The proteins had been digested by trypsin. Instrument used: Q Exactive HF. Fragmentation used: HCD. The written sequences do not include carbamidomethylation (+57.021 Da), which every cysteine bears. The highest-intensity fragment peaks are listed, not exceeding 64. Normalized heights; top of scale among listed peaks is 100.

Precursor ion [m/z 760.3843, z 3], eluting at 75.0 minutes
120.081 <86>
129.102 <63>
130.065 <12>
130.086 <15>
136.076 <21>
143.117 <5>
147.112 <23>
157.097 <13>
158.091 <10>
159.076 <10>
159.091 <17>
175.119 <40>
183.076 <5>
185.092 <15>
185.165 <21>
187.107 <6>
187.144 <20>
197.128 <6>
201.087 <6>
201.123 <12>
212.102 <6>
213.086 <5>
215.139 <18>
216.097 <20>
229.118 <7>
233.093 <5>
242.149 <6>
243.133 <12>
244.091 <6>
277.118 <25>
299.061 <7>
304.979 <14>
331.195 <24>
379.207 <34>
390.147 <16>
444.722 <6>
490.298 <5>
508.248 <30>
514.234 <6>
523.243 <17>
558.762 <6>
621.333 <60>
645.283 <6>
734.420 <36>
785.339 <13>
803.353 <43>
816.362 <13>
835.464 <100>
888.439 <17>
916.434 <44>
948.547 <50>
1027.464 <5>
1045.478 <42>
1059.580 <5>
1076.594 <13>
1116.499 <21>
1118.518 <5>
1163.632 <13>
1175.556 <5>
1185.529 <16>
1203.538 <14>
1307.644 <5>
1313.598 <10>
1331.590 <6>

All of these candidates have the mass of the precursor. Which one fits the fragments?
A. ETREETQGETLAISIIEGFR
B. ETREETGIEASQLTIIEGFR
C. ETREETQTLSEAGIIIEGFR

The answer is B. Matched b and y ions: 6 for A, 18 for B and 7 for C.

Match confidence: 99%
Ions assigned: imm F at 120.081, y1-NH3 at 158.091, TG internal at 159.076, y1 at 175.119, EA-H2O internal at 183.076, LT-CO internal at 187.144, LT-H2O internal at 197.128, EA internal at 201.087, b2-H2O at 213.086, LT internal at 215.139, SQ internal at 216.097, QL internal at 242.149, IE internal at 243.133, y3 at 379.207, y4 at 508.248, b9-H2O²⁺ at 514.234, b9²⁺ at 523.243, b10²⁺ at 558.762, y5 at 621.333, b5 at 645.283, y6 at 734.420, b7-H2O at 785.339, b7 at 803.353, y7 at 835.464, a8 at 888.439, b8 at 916.434, y8 at 948.547, b9-H2O at 1027.464, b9 at 1045.478, y9-NH3 at 1059.580, y9 at 1076.594, b10 at 1116.499, y10 at 1163.632, a11 at 1175.556, b11-H2O at 1185.529, b11 at 1203.538, b12-H2O at 1313.598, b12 at 1331.590